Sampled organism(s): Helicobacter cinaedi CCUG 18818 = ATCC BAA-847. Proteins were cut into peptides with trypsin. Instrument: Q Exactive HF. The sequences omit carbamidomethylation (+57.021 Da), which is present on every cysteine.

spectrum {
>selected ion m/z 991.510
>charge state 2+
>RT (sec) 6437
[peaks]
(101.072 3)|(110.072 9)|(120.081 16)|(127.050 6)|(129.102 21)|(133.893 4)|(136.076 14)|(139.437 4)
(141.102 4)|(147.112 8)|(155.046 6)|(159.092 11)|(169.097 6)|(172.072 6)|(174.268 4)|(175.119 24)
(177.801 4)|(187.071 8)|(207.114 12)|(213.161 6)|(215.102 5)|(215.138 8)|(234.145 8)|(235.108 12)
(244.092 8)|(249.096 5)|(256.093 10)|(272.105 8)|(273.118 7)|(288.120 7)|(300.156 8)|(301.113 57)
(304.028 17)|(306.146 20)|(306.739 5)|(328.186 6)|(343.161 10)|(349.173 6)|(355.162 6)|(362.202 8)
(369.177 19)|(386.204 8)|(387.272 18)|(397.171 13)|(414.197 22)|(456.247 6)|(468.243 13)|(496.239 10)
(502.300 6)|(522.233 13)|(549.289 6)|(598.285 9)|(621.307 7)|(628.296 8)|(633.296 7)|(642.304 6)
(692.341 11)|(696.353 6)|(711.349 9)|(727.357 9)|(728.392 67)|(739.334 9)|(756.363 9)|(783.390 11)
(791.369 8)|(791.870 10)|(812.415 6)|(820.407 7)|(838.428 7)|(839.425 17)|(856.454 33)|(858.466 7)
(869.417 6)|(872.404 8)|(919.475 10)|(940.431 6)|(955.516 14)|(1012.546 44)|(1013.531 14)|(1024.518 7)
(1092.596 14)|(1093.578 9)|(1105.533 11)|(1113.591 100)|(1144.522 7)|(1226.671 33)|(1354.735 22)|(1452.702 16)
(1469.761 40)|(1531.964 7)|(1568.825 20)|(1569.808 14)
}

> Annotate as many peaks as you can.
Imm-Q	101.072
b2-NH3	155.046
b2	172.072
y1	175.119
int(GE)	187.071
int(IV)	213.161
int(VD)	215.102
int(IT)	215.138
int(DQ)	244.092
a3	273.118
int(GEI)	300.156
b3	301.113
int(IVD)	328.186
int(VDQ)	343.161
int(QPE)	355.162
a4	386.204
y3	387.272
b4-NH3	397.171
b4	414.197
int(IVDQ)	456.247
b5-NH3	496.239
y4	502.300
b6	628.296
y6	728.392
b7-NH3	739.334
b7	756.363
y7-H2O	838.428
y7-NH3	839.425
y7	856.454
y8	955.516
y9	1012.546
y10	1113.591
y11	1226.671
y12	1354.735
y13	1469.761
y14	1568.825

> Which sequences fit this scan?
  NGEIVDQITGVQPEDVIR: very high
Apparently also in the isolation window: AAFDQNNQPIVSFSLDSK [z=2] - y1 147.112, y2 234.145, y3 349.173, y5 549.289, y6 696.353, y7 783.390, y10 1092.596